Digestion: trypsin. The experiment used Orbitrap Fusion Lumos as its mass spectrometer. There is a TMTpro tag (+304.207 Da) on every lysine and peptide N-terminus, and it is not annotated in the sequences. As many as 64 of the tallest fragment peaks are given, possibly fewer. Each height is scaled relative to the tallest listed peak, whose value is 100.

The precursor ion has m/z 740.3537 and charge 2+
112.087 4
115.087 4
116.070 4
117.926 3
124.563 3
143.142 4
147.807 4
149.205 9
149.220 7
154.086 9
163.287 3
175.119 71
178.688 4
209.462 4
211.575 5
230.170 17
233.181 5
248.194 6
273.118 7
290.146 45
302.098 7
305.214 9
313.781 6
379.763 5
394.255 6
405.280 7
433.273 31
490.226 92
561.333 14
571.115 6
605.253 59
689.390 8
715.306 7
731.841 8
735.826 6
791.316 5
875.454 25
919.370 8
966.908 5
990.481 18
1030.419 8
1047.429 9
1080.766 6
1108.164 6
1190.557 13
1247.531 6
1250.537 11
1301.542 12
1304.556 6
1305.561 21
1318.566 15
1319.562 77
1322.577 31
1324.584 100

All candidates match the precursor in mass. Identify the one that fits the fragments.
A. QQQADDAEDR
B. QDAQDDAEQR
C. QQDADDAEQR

Answer: A

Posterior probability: 0.99
Fragment ions: 175.119 (y(1)); 290.146 (y(2)); 490.226 (y(4)); 605.253 (y(5)); 791.316 (y(7)); 919.370 (y(8)); 1047.429 (y(9)); 433.273 (b(1)); 561.333 (b(2)); 689.390 (b(3)); 875.454 (b(5)); 990.481 (b(6)); 1190.557 (b(8)); 273.118 (y(2)-NH3); 405.280 (a(1)); 731.841 (precursor-NH3²⁺); 302.098 (internal ADD); 112.087 (imm. R-NH3); 305.214 (tag ion)